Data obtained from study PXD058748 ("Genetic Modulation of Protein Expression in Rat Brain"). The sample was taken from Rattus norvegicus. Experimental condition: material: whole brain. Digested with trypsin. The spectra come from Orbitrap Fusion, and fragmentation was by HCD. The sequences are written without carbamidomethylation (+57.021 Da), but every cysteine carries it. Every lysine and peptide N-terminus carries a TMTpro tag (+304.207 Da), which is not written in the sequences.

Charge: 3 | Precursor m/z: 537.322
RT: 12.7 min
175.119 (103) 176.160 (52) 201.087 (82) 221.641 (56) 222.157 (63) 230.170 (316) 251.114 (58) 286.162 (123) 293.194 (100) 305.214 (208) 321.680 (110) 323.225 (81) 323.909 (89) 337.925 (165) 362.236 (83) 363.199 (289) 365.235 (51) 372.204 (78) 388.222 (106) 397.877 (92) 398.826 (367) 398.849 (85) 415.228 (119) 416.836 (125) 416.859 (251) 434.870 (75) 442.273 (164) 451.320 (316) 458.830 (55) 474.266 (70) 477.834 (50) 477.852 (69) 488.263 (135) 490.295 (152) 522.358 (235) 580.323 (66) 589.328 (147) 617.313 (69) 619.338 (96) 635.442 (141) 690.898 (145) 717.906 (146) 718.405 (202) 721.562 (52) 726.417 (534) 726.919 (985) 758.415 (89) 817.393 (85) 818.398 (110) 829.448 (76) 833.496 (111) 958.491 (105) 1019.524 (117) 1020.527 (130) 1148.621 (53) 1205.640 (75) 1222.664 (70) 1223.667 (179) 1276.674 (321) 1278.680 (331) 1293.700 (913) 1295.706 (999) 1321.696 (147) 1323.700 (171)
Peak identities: y1 +K (451.320); y2 +A (522.358); y3 +L (635.442); b1 +G (362.236); b2 +Q (490.295); b3 +E (619.338); b4(2+) +R (388.222); b6(2+) +AE (488.263); b8(2+) +LA (580.323); b4-NH3 (758.415); b5-NH3 (829.448); b5-NH3(2+) (415.228); b6-NH3 (958.491); whole tag (305.214)
Possible peptides:
#1 GQERAELAK 0.99
Mods: only the fixed ones; Formula: C57[13C]14H122N16[15N]4O21; Calculated monoisotopic mass: 1608.9444 Da; Share of listed intensity explained: 17%; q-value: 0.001; Observed mass: 1608.944 Da; Residues whose order the peaks leave open: A5-E6